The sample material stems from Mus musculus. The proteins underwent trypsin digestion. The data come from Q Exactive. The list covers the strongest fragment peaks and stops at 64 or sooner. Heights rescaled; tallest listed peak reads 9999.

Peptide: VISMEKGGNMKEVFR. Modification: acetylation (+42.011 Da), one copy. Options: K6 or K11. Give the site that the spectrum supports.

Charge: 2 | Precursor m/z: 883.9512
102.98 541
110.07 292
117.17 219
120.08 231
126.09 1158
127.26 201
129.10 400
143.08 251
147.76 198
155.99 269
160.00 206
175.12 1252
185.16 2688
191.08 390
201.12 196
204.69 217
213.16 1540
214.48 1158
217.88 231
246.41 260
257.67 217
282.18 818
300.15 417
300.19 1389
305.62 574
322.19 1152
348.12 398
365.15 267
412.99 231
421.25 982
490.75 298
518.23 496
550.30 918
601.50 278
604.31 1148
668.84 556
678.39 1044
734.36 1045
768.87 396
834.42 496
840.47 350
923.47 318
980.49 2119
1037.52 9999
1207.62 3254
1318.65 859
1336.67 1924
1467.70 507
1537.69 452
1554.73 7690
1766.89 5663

Site: K6. Peptide: VISMEK[+42.0106]GGNMKEVFR. Placement on K6 fits y5+ at 678.39, y8+ at 980.49 and y9+ at 1037.52; placement on K11 does not.

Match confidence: firm, 99%
Labelled peaks: y1+ at 175.12; y2+ at 322.19; y3+ at 421.25; y4+ at 550.30; y5+ at 678.39; y7+ at 923.47; y8+ at 980.49; y8++ at 490.75; y9+ at 1037.52; y10+ at 1207.62; y10++ at 604.31; y11+ at 1336.67; y11++ at 668.84; y12+ at 1467.70; y12++ at 734.36; y13+ at 1554.73; y14++ at 834.42; b2+ at 213.16; b3+ at 300.19; y11-H2O+ at 1318.65; y13-H2O++ at 768.87; b3-H2O+ at 282.18; a2+ at 185.16; prec+ at 1766.89; internal-IS at 201.12; internal-EK[+42.0106] at 300.15; internal-SME at 348.12; internal-SMEK[+42.0106] at 518.23; imm. F at 120.08; imm. K(ac)-NH3 at 126.09